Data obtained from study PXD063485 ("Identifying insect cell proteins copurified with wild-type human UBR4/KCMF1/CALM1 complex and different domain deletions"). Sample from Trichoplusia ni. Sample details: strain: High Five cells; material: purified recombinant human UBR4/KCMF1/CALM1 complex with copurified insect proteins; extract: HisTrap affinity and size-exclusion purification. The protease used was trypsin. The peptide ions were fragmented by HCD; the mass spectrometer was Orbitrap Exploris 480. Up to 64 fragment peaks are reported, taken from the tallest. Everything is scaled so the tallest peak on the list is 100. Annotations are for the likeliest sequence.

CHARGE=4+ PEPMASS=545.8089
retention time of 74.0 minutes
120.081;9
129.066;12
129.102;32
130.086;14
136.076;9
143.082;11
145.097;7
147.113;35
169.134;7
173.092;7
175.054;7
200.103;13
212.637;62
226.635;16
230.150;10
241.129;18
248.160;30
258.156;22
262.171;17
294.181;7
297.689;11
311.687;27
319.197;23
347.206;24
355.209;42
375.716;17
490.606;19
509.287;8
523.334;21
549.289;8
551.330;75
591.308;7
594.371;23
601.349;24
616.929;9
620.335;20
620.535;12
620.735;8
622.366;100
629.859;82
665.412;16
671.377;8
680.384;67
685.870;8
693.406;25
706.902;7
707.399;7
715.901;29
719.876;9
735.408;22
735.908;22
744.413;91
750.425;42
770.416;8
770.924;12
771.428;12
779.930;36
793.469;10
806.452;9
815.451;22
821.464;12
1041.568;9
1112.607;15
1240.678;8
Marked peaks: 129.07 = int(AG) | 129.10 = y1-H2O | 130.09 = y1-NH3 | 143.08 = int(AA) | 145.10 = int(AT-CO) | 147.11 = y1 | 173.09 = int(AT) | 200.10 = int(AQ) | 226.64 = b4++ | 230.15 = y2-H2O | 241.13 = b2-NH3 | 248.16 = y2 | 258.16 = b2 | 294.18 = int(PPV) | 311.69 = b6++ | 319.20 = y3 | 347.21 = b7++ | 355.21 = b3 | 375.72 = b8++ | 509.29 = y9++ | 523.33 = a5 | 549.29 = y5 | 551.33 = b5 | 594.37 = a6 | 601.35 = y11++ | 622.37 = b6 | 629.86 = y12++ | 665.41 = a7 | 671.38 = y13-H2O++ | 680.38 = y13++ | 693.41 = b7 | 706.90 = y14-H2O++ | 707.40 = y14-H2O++ 13C | 715.90 = y14++ | 735.41 = y15-H2O++ | 735.91 = y15-H2O++ 13C | 744.41 = y15++ | 750.43 = b8 | 770.92 = y16-H2O++ | 771.43 = y16-H2O++ 13C | 779.93 = y16++ | 793.47 = a9 | 806.45 = y17-H2O++ | 815.45 = y17++ | 821.46 = b9
Peptide call: TRPPVAAGATGLAQRALTEATK - 0.99
Calculated monoisotopic mass: 2179.2073 Da
Backbone bonds with an ion: 15 of 21
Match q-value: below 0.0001
Protein match: Medium-chain specific acyl-CoA dehydrogenase, mitochondrial (LOC113507884, A0A7E5X1R8)
Observed mass: 2179.206 Da
Stretches of unproven order: T1-R2, L12-A13, Q14-L17, T18-E19